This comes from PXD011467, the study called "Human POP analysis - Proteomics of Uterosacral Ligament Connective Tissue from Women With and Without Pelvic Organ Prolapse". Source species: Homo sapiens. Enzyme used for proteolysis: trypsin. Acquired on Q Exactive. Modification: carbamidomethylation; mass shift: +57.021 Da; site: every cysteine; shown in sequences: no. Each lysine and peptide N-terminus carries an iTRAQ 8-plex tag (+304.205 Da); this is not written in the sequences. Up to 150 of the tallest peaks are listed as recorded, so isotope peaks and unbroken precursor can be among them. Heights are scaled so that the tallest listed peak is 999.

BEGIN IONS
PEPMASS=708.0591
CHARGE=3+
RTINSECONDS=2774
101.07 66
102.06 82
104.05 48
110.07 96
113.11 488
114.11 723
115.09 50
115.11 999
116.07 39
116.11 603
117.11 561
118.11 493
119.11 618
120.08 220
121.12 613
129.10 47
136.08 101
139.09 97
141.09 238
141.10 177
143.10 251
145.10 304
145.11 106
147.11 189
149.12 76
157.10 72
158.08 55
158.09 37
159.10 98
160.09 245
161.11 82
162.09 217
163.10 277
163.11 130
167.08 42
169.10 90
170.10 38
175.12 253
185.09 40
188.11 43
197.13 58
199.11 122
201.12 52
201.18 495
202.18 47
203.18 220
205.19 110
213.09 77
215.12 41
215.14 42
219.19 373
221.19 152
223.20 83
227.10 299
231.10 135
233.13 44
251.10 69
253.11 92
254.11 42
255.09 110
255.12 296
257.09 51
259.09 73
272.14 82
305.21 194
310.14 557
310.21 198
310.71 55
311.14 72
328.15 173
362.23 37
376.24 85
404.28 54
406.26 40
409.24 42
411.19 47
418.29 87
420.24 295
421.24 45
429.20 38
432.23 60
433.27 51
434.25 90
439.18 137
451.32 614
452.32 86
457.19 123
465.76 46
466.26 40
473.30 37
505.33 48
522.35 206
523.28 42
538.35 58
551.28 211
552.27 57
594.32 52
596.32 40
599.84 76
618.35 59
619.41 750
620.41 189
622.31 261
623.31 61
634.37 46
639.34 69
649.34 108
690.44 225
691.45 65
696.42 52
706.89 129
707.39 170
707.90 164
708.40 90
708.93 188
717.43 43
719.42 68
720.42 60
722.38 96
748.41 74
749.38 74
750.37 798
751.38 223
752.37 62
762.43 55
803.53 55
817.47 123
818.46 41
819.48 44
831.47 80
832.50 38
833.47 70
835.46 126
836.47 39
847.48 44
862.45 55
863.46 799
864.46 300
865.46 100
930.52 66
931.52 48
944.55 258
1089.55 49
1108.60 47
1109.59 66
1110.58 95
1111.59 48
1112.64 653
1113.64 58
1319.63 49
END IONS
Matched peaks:
| m/z | ion |
|---|---|
| 451.32 | y1 |
| 522.35 | y2 |
| 619.41 | y3 |
| 310.21 | y3²⁺ |
| 690.44 | y4 |
| 803.53 | y5 |
| 420.24 | b1 |
| 551.28 | b2 |
| 622.31 | b3 |
| 750.37 | b4 |
| 863.46 | b5 |
| 1089.55 | b7 |
| 1319.63 | b9 |
| 505.33 | y2-NH3 |
| 523.28 | a2 |
| 594.32 | a3 |
| 722.38 | a4 |
| 835.46 | a5 |
| 310.14 | int. PET-H2O |
| 328.15 | int. PET |
| 457.19 | int. PETE |
| 101.07 | imm(Q) |
| 102.06 | imm(E) |
| 104.05 | imm(M) |
| 305.21 | whole tag |
| 113.11 | tag reporter |
| 114.11 | tag reporter |
| 115.11 | tag reporter |
| 116.11 | tag reporter |
| 117.11 | tag reporter |
| 118.11 | tag reporter |
| 119.11 | tag reporter |
| 121.12 | tag reporter |
| 310.71 | y3²⁺ 13C |
| 311.14 | int. PET-H2O 13C |
| 421.24 | b1 13C |
| 452.32 | y1 13C |
| 620.41 | y3 13C |
| 691.45 | y4 13C |
| 751.38 | b4 13C |
| 836.47 | a5 13C |
| 864.46 | b5 13C |
| 865.46 | b5 13C2 |
Proposed sequence: DMAQLPETEIAPAK
Confidence: secure, 99%
PTMs: only the fixed ones | Elemental formula: C79[13C]14H156N22[15N]2O29S | Monoisotopic mass: 2121.1601 Da | Share of listed intensity explained: 52% | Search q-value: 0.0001 | Species: Homo sapiens | Measured neutral mass: 2121.155 Da